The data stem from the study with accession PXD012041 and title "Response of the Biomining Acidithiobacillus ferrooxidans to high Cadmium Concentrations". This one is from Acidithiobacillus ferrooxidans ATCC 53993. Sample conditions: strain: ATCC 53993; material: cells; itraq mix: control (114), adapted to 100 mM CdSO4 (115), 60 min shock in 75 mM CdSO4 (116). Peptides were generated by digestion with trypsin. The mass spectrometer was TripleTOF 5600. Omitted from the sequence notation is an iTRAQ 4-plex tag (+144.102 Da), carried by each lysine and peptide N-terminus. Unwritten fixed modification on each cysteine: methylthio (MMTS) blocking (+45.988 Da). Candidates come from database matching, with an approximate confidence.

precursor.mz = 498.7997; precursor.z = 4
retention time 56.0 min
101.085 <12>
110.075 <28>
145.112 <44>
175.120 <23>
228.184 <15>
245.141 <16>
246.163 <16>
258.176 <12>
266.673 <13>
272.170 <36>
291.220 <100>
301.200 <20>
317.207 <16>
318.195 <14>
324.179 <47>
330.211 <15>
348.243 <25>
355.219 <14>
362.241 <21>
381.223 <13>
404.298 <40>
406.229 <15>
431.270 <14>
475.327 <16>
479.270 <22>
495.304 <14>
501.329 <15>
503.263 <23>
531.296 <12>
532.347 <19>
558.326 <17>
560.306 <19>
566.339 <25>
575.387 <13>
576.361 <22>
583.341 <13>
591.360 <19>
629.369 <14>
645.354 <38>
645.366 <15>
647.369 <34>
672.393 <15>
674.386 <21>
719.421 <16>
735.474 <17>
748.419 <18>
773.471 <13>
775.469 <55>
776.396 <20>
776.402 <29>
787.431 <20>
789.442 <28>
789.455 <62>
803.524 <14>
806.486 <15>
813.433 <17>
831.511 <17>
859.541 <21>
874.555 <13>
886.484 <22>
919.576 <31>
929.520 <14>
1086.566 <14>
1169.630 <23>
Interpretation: KDDEVVVLAGKDK [99%]
Chemical formula: C77[13C]12H154N20[15N]4O26 | Theoretical neutral mass: 1991.1750 Da | Error: -2.7 ppm | Bonds covered: 7 of 12 | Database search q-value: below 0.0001 | Source protein: Large ribosomal subunit protein uL24 (rplX, B5ELZ0) | Position in protein: 6-18 | Species: Acidithiobacillus ferrooxidans | Measured neutral mass: 1991.170 Da | Order taken from the database: K1-D2, G10-D12
Ion assignments: 291.22 (y1), 789.46 (y5-NH3), 324.18 (b3²⁺), 647.37 (b3), 919.58 (y6), 776.40 (b4), 735.47 (y4), 806.49 (y5), 629.37 (b9²⁺), 266.67 (b2²⁺)